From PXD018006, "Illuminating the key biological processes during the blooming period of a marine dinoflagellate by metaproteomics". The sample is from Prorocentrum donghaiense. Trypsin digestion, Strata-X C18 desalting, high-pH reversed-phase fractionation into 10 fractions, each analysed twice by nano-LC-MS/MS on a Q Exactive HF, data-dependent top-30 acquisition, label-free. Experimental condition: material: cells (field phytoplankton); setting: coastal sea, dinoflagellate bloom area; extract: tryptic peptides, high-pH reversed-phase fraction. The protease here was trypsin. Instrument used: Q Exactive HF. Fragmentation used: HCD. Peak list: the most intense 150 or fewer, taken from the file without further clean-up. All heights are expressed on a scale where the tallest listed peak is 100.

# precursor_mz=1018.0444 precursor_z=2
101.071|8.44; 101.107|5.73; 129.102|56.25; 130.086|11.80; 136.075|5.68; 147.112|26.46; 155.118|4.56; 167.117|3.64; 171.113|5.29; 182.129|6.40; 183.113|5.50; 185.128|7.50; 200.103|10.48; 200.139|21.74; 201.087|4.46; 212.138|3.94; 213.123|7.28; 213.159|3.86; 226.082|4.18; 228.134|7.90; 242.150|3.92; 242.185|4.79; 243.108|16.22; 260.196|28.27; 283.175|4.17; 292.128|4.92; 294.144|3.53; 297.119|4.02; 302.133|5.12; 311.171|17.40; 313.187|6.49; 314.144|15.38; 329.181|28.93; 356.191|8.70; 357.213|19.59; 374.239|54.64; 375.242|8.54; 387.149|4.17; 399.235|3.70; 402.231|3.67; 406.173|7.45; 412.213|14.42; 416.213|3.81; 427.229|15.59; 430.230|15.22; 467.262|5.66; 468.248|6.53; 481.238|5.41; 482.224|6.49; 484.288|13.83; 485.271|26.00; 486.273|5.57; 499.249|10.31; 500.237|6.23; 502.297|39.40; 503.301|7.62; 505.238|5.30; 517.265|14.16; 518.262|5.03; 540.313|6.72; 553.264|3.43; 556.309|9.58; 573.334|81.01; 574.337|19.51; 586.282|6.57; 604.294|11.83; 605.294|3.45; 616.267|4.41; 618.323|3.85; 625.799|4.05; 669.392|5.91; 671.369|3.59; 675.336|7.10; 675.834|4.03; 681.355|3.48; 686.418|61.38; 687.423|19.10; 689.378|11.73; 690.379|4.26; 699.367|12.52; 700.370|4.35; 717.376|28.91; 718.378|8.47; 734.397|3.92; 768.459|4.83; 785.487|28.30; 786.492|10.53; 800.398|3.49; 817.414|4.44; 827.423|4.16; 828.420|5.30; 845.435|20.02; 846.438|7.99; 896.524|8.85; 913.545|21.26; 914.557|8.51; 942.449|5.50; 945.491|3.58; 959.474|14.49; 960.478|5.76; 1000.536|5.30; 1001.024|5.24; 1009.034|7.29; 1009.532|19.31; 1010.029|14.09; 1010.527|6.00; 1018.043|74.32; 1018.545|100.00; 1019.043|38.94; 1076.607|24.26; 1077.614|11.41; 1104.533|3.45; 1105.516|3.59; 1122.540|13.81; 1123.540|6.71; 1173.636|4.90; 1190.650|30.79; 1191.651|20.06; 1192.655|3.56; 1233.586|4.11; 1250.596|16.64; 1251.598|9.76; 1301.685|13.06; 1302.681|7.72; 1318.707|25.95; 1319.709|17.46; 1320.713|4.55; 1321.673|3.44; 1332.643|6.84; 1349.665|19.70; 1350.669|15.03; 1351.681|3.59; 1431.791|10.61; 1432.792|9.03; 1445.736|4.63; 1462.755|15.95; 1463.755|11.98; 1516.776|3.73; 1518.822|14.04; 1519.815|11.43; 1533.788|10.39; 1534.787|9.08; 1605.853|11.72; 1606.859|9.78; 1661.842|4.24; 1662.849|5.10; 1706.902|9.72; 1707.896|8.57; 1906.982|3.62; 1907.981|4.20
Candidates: {"KAETSSLQNYQVLAQNLK": 0.99}
PTMs: none | Formula: C88H147N25O30 | Monoisotopic mass: 2034.0746 Da | Mass error: -0.2 ppm | Bonds covered: 17 of 17 | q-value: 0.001 | Source protein: Uncharacterized protein (PCOR1329_LOCUS66718, A0ABN9WF44) | Position in protein: 237-254 | Measured neutral mass: 2034.074 Da
Annotation: 101.071 immonium Q; 101.107 a1; 129.102 y1-H2O; 130.086 y1-NH3; 136.075 immonium Y; 147.112 y1; 182.129 b2-H2O; 183.113 b2-NH3; 185.128 int. LA; 200.103 int. AQ; 200.139 b2; 201.087 int. AE; 213.159 int. VL; 228.134 int. QV; 242.150 int. LQ; 242.185 y2-H2O; 243.108 int. QN; 260.196 y2; 292.128 int. YQ; 302.133 int. AET; 311.171 b3-H2O; 313.187 int. LAQ; 314.144 int. AQN; 329.181 b3; 356.191 int. LQN; 357.213 y3-NH3; 374.239 y3; 375.242 y3 13C; 402.231 a4; 406.173 int. QNY; 416.213 int. SSLQ; 427.229 int. LAQN; 430.230 b4; 484.288 y4-H2O; 485.271 y4-NH3; 486.273 y4-NH3 13C; 499.249 b5-H2O; 500.237 b5-NH3; 502.297 y4; 503.301 y4 13C; 505.238 int. NYQV; 517.265 b5; 553.264 b10-NH3^2; 556.309 y5-NH3; 573.334 y5; 574.337 y5 13C; 586.282 b6-H2O; 604.294 b6; 605.294 b6 13C; 625.799 b11^2; 669.392 y6-NH3; 675.336 b12^2; 675.834 b12^2 13C; 686.418 y6; 687.423 y6 13C; 689.378 a7; 690.379 a7 13C; 699.367 b7-H2O; 700.370 b7-H2O 13C; 717.376 b7; 718.378 b7 13C; 768.459 y7-NH3; 785.487 y7; 786.492 y7 13C; 827.423 b8-H2O; 845.435 b8; 846.438 b8 13C; 896.524 y8-NH3; 913.545 y8; 942.449 b9-NH3; 959.474 b9; 960.478 b9 13C; 1009.034 precursor-H2O^2; 1009.532 precursor-NH3^2; 1010.029 precursor-NH3^2 13C; 1010.527 precursor-NH3^2 13C2; 1018.043 precursor^2; 1018.545 precursor^2 13C; 1019.043 precursor^2 13C2; 1076.607 y9; 1077.614 y9 13C; 1104.533 b10-H2O; 1105.516 b10-NH3; 1122.540 b10; 1123.540 b10 13C; 1190.650 y10; 1191.651 y10 13C; 1192.655 y10 13C2; 1250.596 b11; 1251.598 b11 13C; 1301.685 y11-NH3; 1302.681 y11-NH3 13C; 1318.707 y11; 1319.709 y11 13C; 1320.713 y11 13C2; 1321.673 a12; 1332.643 b12-NH3; 1349.665 b12; 1350.669 b12 13C; 1351.681 b12 13C2; 1431.791 y12; 1432.792 y12 13C; 1445.736 b13-NH3; 1462.755 b13; 1463.755 b13 13C; 1518.822 y13; 1519.815 y13 13C; 1533.788 b14; 1534.787 b14 13C; 1605.853 y14; 1606.859 y14 13C; 1661.842 b15; 1662.849 b15 13C; 1706.902 y15; 1707.896 y15 13C; 1906.982 y17; 1907.981 y17 13C